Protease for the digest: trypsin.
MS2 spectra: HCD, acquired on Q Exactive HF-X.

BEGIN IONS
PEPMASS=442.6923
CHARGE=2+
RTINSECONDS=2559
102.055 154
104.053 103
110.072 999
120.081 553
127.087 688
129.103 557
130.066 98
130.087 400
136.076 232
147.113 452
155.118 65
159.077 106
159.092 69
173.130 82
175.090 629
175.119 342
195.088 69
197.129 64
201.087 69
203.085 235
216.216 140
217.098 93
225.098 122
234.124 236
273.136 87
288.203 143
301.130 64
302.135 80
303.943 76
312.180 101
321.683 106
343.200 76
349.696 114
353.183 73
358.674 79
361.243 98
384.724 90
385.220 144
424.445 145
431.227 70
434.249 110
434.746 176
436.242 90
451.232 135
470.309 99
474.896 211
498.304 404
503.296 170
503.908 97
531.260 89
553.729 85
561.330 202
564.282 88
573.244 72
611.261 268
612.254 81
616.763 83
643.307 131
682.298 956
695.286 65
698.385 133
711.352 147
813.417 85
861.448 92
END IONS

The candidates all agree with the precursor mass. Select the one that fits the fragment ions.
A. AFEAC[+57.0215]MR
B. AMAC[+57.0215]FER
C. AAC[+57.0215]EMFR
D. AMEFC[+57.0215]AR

AMAC[+57.0215]FER, listed as B. Compare the matched b and y ions: 1 for A, 5 for B, 1 for C and 3 for D.

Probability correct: 0.95
What each peak is: imm E = 102.055; imm M = 104.053; imm F = 120.081; a2 = 175.090; y1 = 175.119; b2 = 203.085; y3 = 451.232; y4 = 611.261; y5 = 682.298